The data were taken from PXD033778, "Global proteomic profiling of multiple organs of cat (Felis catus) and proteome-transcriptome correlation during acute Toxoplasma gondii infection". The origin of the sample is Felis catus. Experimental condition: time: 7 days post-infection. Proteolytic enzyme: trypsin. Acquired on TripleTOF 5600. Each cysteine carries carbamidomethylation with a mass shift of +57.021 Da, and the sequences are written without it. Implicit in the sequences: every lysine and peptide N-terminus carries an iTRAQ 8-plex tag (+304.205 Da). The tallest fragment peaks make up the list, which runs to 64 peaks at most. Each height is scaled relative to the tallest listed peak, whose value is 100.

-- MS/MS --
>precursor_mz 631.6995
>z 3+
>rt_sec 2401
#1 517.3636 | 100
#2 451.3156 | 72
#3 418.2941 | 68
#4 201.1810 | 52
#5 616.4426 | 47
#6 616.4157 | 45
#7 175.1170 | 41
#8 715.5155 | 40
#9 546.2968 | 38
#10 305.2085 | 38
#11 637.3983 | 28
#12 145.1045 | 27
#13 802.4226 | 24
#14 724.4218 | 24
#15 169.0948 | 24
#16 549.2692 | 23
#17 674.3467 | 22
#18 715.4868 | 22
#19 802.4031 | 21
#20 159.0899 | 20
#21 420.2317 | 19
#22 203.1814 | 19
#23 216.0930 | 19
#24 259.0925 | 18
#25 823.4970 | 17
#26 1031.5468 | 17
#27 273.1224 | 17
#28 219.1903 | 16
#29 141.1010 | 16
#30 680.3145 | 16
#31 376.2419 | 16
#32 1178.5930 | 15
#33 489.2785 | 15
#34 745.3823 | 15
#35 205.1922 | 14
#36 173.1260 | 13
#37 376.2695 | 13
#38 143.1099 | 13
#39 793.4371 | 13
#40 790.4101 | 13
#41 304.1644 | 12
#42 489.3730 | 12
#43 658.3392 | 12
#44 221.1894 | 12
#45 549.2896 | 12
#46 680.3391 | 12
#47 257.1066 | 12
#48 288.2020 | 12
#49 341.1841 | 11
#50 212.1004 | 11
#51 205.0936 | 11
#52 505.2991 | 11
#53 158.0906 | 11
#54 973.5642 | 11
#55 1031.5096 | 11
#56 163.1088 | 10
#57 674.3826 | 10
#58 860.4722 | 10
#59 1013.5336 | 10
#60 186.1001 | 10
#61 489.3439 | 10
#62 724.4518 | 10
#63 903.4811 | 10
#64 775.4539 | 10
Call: LVVVFGATGAQGGSVAR - confident
Modifications: only the fixed ones; Monoisotopic mass: 1892.0786 Da; Error: -1.0 ppm; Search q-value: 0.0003
Ions assigned:
158.0906 → y1-NH3
175.1170 → y1
304.1644 → int VFG
418.2941 → b1
489.2785 → y5
489.3730 → a2
517.3636 → b2
546.2968 → y6
616.4426 → b3
674.3467 → y7
715.5155 → b4
745.3823 → y8
802.4226 → y9
903.4811 → y10
1031.5096 → y12
1178.5930 → y13